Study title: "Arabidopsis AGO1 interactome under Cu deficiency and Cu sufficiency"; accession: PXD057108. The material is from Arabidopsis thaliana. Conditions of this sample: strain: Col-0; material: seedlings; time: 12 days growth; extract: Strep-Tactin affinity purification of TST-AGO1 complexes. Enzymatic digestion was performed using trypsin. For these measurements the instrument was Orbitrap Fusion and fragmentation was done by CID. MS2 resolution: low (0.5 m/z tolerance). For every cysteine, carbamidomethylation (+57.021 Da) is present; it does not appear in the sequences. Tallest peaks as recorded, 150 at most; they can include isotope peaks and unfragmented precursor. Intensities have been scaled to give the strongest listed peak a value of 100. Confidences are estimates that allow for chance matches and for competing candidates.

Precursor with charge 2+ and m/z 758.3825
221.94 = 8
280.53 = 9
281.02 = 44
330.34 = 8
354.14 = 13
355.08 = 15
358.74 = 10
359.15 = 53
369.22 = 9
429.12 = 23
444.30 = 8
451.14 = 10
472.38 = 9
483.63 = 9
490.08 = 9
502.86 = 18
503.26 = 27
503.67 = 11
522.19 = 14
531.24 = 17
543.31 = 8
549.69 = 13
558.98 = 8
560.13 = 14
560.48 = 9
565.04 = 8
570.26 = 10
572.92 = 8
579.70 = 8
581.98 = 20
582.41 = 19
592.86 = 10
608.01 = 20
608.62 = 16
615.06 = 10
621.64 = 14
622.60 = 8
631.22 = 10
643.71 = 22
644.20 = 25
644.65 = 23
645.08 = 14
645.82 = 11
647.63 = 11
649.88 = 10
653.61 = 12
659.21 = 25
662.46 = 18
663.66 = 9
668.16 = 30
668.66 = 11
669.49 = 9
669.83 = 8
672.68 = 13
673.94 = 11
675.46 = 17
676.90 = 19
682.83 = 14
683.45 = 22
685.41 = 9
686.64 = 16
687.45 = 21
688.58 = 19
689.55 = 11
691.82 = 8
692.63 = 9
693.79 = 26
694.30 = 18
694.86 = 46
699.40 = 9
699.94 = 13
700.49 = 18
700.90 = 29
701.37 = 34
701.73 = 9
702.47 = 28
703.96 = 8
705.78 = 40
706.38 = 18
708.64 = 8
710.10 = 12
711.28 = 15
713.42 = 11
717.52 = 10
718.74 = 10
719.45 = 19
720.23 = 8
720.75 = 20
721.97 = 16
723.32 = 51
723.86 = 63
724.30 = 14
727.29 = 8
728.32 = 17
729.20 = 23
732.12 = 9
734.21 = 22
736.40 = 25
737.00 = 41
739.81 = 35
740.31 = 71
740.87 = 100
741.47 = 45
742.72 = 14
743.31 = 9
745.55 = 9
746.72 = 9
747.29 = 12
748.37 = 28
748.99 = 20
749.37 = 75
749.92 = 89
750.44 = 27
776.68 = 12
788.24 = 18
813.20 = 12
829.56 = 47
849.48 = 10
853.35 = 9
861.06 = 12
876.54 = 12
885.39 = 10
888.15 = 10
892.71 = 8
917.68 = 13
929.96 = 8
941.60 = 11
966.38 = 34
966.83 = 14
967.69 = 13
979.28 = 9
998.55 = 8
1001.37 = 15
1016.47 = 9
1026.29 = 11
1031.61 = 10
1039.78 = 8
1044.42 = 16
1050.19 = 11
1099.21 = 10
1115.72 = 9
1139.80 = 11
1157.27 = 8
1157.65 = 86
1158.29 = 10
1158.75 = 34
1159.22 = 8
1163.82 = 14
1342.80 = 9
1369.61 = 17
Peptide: (pyro)-QQNPVHTQQLPDK
P(correct): 99%
Molecular formula: C65H102N20O22
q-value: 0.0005
Species: Arabidopsis thaliana
Measured neutral mass: 1514.750 Da
Residues the ladder does not order: Q1-N3, P11-D12
Fragment matches: 221.94 = b2-H2O; 354.14 = b3; 359.15 = y3; 451.14 = b4; 472.38 = y4; 522.19 = a5; 687.45 = b6; 728.32 = y6; 749.37 = precursor-H2O++; 788.24 = b7; 829.56 = y7; 966.38 = y8; 1044.42 = b9; 1157.65 = b10; 1369.61 = b12